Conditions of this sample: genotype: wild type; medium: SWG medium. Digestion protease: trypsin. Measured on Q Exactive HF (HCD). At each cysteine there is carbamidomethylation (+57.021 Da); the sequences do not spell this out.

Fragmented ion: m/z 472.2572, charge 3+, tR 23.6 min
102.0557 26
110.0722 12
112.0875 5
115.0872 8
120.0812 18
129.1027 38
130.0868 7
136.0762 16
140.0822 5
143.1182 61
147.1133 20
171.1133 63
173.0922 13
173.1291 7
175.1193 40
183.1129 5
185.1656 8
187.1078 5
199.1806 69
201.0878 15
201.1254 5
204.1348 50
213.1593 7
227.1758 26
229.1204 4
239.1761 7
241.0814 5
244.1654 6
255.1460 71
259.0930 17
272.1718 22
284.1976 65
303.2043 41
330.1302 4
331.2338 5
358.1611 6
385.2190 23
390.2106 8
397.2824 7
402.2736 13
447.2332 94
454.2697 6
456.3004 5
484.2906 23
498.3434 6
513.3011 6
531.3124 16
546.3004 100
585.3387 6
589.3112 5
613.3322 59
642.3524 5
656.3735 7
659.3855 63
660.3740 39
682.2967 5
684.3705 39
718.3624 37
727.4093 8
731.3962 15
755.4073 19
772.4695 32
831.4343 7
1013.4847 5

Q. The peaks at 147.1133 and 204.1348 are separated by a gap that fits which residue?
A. Peak-to-peak difference 57.0215; matches glycine (G), residue mass 57.0215.

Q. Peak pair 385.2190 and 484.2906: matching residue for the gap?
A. Measured gap 99.0716 versus residue mass 99.0684: a match to valine (V).

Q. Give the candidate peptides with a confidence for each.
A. IRDVEAAEEVVGK 99%

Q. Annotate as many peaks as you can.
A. y(1) (147.11), y(2) (204.13), y(3) (303.20), y(4) (402.27), y(5) (531.31), y(7) (731.40), b(3) (385.22), b(4) (484.29), b(5) (613.33), b(6) (684.37), b(7) (755.41), b(9) (1013.48), y(1)-H2O (129.10), y(1)-NH3 (130.09), y(2)-NH3 (187.11), y(5)-H2O (513.30), y(6)-H2O (642.35), a(5) (585.34), a(6) (656.37), a(7) (727.41), internal AEE (330.13), internal EEV (358.16), imm. E (102.06), imm. R-NH3 (112.09)
Apparently also in the isolation window: AVILVGGASR/2 at m/z 471.79, with b(2) (171.11), y(1) (175.12), b(3) (284.20), y(4) (390.21), b(4) (397.28), y(5) (447.23), y(6) (546.30), y(7) (659.39), y(8) (772.47)